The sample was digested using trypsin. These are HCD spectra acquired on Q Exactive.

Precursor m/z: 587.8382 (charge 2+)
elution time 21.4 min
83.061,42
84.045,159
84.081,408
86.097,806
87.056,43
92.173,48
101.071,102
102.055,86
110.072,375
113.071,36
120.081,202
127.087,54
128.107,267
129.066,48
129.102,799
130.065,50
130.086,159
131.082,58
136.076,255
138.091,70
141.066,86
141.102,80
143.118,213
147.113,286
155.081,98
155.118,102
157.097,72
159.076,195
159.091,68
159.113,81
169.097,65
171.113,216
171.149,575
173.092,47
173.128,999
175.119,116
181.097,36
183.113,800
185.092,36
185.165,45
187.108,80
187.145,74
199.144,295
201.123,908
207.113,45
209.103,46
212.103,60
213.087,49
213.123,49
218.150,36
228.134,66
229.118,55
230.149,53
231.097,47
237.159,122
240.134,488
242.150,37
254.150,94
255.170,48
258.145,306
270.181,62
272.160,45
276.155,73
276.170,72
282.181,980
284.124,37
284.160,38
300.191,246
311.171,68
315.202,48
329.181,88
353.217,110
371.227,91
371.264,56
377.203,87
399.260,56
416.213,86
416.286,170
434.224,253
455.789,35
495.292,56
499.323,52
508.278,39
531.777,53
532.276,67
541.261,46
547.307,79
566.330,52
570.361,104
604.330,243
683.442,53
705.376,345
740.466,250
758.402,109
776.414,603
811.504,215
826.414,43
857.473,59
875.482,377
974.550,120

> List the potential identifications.
VTVVATGIGTEK
Match probability: 99%

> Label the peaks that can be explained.
* 84.045 = Imm-E-H2O
* 84.081 = Imm-K-NH3
* 86.097 = Imm-L/I
* 102.055 = Imm-E
* 129.102 = y1-H2O
* 130.086 = y1-NH3
* 131.082 = int TG-CO
* 141.066 = int TG-H2O
* 143.118 = int VA-CO
* 147.113 = y1
* 155.081 = int AT-H2O
* 159.076 = int TG
* 171.113 = int VA
* 171.149 = int VV-CO
* 173.092 = int AT
* 173.128 = a2
* 183.113 = b2-H2O
* 199.144 = int VV
* 201.123 = b2
* 213.087 = int TE-H2O
* 228.134 = int GIG
* 231.097 = int TE
* 254.150 = int VAT-H2O
* 258.145 = y2-H2O
* 270.181 = int VVA
* 272.160 = int VAT
* 276.155 = y2
* 282.181 = b3-H2O
* 300.191 = b3
* 329.181 = int VATG
* 371.227 = int TVVA
* 371.264 = a4
* 377.203 = y3
* 399.260 = b4
* 416.213 = y4-H2O
* 434.224 = y4
* 547.307 = y5
* 604.330 = y6
* 705.376 = y7
* 758.402 = y8-H2O
* 776.414 = y8
* 857.473 = y9-H2O
* 875.482 = y9
* 974.550 = y10

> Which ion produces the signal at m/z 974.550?
The ion y10 gives the peak at m/z 974.550; it corresponds to the last 10 residues (VVATGIGTEK), charge 1+.

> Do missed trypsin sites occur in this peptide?
Missed sites: 0.

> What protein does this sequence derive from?
Cell division protein FtsZ (ftsZ, B6ELH1), residues 309 to 320.

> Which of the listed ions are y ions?
y1, y2, y3, y4, y5, y6, y7, y8, y9 and y10.